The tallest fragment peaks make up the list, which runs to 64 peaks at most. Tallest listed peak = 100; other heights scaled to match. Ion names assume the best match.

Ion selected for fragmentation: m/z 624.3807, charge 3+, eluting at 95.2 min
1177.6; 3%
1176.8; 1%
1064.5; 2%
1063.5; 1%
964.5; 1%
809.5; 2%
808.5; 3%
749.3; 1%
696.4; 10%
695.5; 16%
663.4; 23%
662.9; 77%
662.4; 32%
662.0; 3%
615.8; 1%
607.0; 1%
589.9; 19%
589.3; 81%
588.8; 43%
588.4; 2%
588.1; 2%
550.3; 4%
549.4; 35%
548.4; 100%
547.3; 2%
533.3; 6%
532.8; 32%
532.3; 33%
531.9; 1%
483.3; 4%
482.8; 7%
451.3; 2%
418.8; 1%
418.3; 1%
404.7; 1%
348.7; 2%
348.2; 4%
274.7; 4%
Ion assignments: 451.3 -> y1 +K(tmtpro), 548.4 -> y2 +P, 274.7 -> y2^2, 695.5 -> y3 +F, 348.2 -> y3^2, 808.5 -> y4 +L, 964.5 -> b6, 482.8 -> b6^2, 532.3 -> b7^2 +V, 1176.8 -> b8 +L, 589.3 -> b8^2, 662.9 -> b9^2 +F, 549.4 -> y2 13C
Rank 1: (tmtpro)-FALQAEVLFPK(tmtpro), probability 99%
Modified residues: a TMTpro tag on the N-terminus and a TMTpro tag on K11
Formula: C78[13C]14H145N15[15N]4O21
Monoisotopic mass: 1870.1214 Da
Bond coverage: 5 of 10
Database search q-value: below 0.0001
Protein: OmpA-like domain-containing protein (KY5_5146, A0A291QFB2)
Precursor neutral mass: 1870.120 Da

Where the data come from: The sample was obtained from Streptomyces formicae. The sample: material: whole-cell biomass; medium: SFM agar; time: 5 days growth. The protein sample was treated with trypsin for digestion. Setup: Orbitrap Eclipse, CID. Fragments were measured at unit resolution, so match them within 0.5 m/z.